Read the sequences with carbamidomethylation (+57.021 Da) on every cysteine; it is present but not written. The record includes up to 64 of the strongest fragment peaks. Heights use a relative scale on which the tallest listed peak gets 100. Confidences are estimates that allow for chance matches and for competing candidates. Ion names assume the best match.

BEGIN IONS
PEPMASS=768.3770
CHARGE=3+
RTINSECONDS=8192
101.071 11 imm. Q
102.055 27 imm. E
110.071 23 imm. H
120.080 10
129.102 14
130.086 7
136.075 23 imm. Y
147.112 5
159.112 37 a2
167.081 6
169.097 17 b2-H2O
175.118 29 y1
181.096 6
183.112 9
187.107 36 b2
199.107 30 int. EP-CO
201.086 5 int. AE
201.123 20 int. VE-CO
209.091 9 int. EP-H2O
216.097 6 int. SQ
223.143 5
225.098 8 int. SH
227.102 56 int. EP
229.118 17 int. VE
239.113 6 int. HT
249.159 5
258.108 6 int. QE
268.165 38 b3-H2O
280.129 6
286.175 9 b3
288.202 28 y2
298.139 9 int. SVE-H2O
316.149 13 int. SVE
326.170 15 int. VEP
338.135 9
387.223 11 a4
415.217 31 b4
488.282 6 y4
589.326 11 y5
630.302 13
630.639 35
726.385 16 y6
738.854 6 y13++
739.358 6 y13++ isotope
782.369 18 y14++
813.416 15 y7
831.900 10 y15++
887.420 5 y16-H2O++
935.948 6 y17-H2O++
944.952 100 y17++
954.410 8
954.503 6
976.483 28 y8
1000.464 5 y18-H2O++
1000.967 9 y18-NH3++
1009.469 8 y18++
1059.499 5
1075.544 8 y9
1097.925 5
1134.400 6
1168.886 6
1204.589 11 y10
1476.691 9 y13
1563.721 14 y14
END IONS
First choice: VSVEPEVSGSQEVYSHTAELR, probability 99%
PTMs: none
Calculated mass: 2302.1077 Da
Explained intensity: 83%
Cleavages seen: 15 of 20
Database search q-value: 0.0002
Measured neutral mass: 2302.109 Da

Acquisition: This one is from Brugia malayi. Conditions of this sample: material: whole worms; time: adult male; treatment: PNGase F deglycosylation in 18O water; extract: total tryptic peptides (no enrichment). Digested with trypsin. Instrument = Q Exactive.